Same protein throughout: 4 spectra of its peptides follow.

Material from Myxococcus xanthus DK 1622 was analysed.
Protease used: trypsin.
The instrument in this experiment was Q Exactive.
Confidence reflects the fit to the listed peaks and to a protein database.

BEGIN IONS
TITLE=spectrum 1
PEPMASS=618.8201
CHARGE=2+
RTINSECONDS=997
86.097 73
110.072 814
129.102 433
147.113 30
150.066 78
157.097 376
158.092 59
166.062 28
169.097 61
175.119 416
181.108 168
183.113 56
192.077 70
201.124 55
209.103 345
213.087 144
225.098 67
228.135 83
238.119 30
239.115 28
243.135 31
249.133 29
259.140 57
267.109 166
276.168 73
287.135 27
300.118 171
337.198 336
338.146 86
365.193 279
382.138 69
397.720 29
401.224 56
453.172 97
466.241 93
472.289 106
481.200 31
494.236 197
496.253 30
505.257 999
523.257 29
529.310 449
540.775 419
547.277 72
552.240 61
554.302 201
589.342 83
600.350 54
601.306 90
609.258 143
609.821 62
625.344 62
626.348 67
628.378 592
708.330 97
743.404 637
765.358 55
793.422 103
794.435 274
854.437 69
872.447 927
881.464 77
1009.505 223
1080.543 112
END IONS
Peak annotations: 110.07 Imm-H, 129.10 a(2), 157.10 b(2), 158.09 y(1)-NH3, 175.12 y(1), 181.11 int(AH-CO), 183.11 int(VT-H2O), 201.12 int(VT), 209.10 int(AH), 228.14 b(3), 239.12 int(HE-CO), 259.14 y(2)-NH3, 267.11 int(HE), 276.17 y(2), 337.20 a(4), 338.15 int(AHE), 365.19 b(4), 382.14 int(HED), 453.17 int(AHED), 466.24 a(5), 472.29 y(4), 494.24 b(5), 496.25 y(9)-H2O^2, 505.26 y(9)^2, 529.31 y(5), 540.78 y(10)^2, 609.26 b(6), 609.82 prec-H2O^2, 628.38 y(6), 708.33 b(7), 743.40 y(7), 765.36 b(8), 854.44 y(8)-H2O, 872.45 y(8), 1009.51 y(9), 1080.54 y(10)
Peptide candidates:
1. GVAHEDVGPVTR | confident, 99%

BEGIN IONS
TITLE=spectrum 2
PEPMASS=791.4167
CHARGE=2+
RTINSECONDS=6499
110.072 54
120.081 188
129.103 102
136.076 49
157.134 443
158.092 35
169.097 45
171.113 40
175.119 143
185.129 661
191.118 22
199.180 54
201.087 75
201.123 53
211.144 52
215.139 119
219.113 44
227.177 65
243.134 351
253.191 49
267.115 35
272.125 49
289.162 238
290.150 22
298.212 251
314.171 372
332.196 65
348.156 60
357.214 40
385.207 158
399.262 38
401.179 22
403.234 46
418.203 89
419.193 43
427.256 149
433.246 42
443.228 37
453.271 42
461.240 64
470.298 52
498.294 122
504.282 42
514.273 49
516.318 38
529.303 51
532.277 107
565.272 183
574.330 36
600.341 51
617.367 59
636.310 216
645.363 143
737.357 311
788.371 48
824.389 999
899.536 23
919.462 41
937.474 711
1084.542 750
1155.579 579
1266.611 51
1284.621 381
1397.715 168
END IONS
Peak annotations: 120.08 Imm-F, 157.13 a(2), 158.09 y(1)-NH3, 175.12 y(1), 185.13 b(2), 191.12 int(AF-CO), 199.18 int(IL-CO), 201.09 int(EA), 201.12 int(LS), 215.14 int(LE-CO), 219.11 int(AF), 227.18 int(IL), 243.13 int(LE), 289.16 y(3), 298.21 b(3), 314.17 int(LEA), 332.20 int(AFL), 348.16 int(EAF), 399.26 a(4), 401.18 y(4)-NH3, 418.20 y(4), 427.26 b(4), 461.24 int(LEAF), 470.30 a(5), 498.29 b(5), 565.27 y(5), 617.37 a(6), 636.31 y(6), 645.36 b(6), 737.36 y(7), 824.39 y(8), 919.46 y(9)-H2O, 937.47 y(9), 1084.54 y(10), 1155.58 y(11), 1266.61 y(12)-H2O, 1284.62 y(12), 1397.72 y(13)
Peptide candidates:
1. AILEAFLSTAFEGGR | confident, 99%

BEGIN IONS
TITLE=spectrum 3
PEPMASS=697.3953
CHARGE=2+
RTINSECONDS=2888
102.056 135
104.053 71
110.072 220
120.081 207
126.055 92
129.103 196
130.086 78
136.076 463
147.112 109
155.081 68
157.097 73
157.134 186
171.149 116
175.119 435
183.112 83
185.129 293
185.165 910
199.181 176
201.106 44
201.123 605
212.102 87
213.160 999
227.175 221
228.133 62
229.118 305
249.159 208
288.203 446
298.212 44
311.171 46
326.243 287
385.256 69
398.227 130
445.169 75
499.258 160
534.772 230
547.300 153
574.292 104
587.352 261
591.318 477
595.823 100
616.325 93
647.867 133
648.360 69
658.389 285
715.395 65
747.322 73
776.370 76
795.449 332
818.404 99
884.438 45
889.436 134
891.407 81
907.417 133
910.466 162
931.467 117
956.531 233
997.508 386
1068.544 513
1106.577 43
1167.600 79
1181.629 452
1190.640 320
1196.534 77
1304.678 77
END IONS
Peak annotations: 102.06 Imm-E, 110.07 Imm-H, 157.13 int(LA-CO), 175.12 y(1), 185.13 int(LA), 185.17 a(2), 199.18 int(IL-CO), 213.16 b(2), 227.18 int(IL), 288.20 y(2), 298.21 int(ILA), 326.24 b(3), 398.23 y(7)^2, 499.26 y(9)^2, 534.77 y(10)^2, 587.35 y(5), 591.32 y(11)^2, 658.39 y(6), 795.45 y(7), 997.51 y(9), 1068.54 y(10), 1106.58 b(11), 1181.63 y(11)
Peptide candidates:
1. VILASDHAGLELR | confident, 99%

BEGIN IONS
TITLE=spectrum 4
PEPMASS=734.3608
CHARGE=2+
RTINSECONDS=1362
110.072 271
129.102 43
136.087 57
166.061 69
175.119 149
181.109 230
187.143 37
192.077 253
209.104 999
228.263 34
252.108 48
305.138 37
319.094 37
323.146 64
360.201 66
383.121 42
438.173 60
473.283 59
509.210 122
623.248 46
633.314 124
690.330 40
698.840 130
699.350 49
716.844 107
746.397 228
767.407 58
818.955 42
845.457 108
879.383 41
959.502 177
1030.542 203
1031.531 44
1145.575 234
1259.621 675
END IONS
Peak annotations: 110.07 Imm-H, 175.12 y(1), 181.11 a(2), 209.10 b(2), 252.11 int(HN), 305.14 b(3)-H2O, 323.15 b(3), 360.20 y(3), 438.17 b(4), 473.28 y(4), 509.21 b(5), 623.25 b(6), 633.31 y(5), 690.33 y(12)-NH3^2, 698.84 y(12)^2, 746.40 y(6), 845.46 y(7), 959.50 y(8), 1030.54 y(9), 1145.58 y(10), 1259.62 y(11)
Peptide candidates:
1. AHNDANVLC[Carbamidomethyl]LGQR | confident, 99%

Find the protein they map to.
Ribose 5-phosphate isomerase B (rpiB, Q1D344).

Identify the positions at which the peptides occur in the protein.
VILASDHAGLELR (3-15), GVAHEDVGPVTR (26-37), AHNDANVLCLGQR (97-109), AILEAFLSTAFEGGR (118-132).

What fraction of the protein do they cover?
A total of 53 of 147 residues (36%).